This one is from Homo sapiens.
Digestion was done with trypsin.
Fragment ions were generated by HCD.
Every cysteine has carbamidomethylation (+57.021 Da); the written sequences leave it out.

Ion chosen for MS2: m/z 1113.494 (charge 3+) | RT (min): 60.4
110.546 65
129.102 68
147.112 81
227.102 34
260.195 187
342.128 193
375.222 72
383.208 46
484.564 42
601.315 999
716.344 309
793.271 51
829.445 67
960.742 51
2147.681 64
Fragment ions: y1 (147.112), y2 (260.195), y3 (375.222), y5 (601.315), y6 (716.344), y1-18 (129.102), b3-18 (383.208), int PE (227.102), int DPE (342.128)
First choice: LWTLSANDMEDDSMDLIDSDELLDPEDLK, uncertain